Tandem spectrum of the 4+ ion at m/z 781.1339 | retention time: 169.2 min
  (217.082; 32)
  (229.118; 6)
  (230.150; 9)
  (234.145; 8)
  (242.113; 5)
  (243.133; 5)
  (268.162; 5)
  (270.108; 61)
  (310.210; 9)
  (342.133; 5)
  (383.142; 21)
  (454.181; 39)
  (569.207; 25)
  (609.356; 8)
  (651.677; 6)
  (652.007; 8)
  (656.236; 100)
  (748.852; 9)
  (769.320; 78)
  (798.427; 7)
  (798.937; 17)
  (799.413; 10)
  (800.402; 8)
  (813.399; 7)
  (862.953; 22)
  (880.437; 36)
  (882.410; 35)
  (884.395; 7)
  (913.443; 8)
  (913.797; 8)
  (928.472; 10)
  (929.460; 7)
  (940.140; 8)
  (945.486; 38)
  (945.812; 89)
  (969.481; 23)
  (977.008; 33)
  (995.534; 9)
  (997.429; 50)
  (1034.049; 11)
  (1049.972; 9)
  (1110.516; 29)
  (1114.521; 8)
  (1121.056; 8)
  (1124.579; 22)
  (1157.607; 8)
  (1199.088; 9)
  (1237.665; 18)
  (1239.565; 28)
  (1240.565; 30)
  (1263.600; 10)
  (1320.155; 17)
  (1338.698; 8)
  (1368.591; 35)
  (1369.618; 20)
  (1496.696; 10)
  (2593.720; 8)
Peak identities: 234.145 is y2 +SK, 383.142 is y3 +C[Methylthio], 454.181 is y4 +A, 569.207 is y5 +D, 656.236 is y6 +S, 769.320 is y7 +L, 882.410 is y8 +I, 997.429 is y9 +D, 1110.516 is y10 +I, 1239.565 is y11 +E, 1368.591 is y12 +E, 1496.696 is y13 +K, 748.852 is y13++, 945.486 is y25+++, 217.082 is b2 +DT, 913.797 is b25+++, 270.108 is b3-H2O, 229.118 is int. ID, 230.150 is int. TK, 243.133 is int. LE, 310.210 is int. PVL, 609.356 is int. PVLEGL, 1240.565 is y11 iso1
Peptide candidates:
1) DTAPVLEGLKEEEITKEEIDILSDAC[Methylthio]SK (firm)
Mods: methylthio (MMTS) blocking on C26
Chemical formula: C132H221N31O51S2
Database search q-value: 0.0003
Protein: Mitochondrial proton/calcium exchanger protein (LETM1, O95202)
Precursor neutral mass: 3120.506 Da

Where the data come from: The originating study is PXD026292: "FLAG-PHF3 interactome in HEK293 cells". Sampled organism(s): Homo sapiens. Cleaved with trypsin. Instrument = Q Exactive; fragmentation = HCD.